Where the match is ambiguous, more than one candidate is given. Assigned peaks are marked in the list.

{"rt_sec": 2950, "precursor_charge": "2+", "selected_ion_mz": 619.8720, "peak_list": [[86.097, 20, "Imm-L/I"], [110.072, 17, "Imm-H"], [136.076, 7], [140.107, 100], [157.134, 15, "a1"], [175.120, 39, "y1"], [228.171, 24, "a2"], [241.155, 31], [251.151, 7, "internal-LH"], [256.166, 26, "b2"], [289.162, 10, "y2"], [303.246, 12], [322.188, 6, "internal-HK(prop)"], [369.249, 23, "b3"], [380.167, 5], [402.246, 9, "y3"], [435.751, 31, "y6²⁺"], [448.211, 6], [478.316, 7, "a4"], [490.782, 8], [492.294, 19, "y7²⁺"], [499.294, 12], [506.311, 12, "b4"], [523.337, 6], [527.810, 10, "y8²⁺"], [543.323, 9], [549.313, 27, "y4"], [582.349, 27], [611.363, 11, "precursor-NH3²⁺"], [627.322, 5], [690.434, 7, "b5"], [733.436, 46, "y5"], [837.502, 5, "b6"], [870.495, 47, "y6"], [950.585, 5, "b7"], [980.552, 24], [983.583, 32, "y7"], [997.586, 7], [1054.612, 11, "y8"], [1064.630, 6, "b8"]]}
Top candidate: K(prop)ALHK(prop)FLNR
Confidence: 80%
Other possibilities: (prop)-KALHK(prop)FLNR [10%]
The doubt is over which residue is modified.
From protein: Sorting nexin-7 (SNX7, Q9UNH6)
Position in protein: 119-127
Measured neutral mass: 1237.729 Da

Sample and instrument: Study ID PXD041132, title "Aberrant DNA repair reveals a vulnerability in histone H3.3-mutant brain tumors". The sample originates from Homo sapiens. Recorded for this sample: strain: U2OS; material: cells (histone gel bands from total extract). Protease: trypsin. Acquisition: HCD on Q Exactive HF.